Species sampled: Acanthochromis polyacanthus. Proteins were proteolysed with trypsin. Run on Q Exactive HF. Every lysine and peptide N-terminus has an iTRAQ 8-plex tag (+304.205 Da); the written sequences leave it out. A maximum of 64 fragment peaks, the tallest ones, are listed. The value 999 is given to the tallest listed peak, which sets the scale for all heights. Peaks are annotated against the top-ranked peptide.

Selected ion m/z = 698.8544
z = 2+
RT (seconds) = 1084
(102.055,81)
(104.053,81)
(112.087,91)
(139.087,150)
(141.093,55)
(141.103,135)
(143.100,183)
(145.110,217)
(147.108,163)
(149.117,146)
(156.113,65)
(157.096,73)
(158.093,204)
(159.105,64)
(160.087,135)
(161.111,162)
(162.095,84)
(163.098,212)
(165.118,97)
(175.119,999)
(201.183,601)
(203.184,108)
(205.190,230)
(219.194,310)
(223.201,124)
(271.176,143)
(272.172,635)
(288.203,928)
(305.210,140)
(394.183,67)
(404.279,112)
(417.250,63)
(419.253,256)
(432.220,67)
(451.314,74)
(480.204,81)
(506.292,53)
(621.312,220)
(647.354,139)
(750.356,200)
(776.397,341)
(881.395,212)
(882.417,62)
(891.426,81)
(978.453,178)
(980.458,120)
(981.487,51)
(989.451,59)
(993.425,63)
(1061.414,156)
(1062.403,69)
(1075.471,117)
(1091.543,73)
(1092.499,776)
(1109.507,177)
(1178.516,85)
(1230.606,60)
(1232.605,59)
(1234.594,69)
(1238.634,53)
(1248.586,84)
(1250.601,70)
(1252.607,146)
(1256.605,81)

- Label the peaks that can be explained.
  [(102.055, "Imm-E"), (104.053, "Imm-M"), (112.087, "Imm-R-NH3"), (158.093, "y1-NH3+"), (175.119, "y1+"), (271.176, "y2-NH3+"), (288.203, "y2+"), (305.210, "cleaved tag"), (417.250, "y3+"), (419.253, "b1+"), (506.292, "b2+"), (621.312, "b3+"), (647.354, "y5+"), (750.356, "b4+"), (776.397, "y6+"), (881.395, "b5+"), (891.426, "y7+"), (978.453, "y8+"), (980.458, "b6+"), (1109.507, "b7+")]

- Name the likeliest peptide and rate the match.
  NSDEMVELR
Confidence: secure, 99%

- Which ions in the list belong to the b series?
  b1, b2, b3, b4, b5, b6 and b7.

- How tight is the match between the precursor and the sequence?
  The m/z should be 698.8558 in theory, so the error is -2.0 ppm.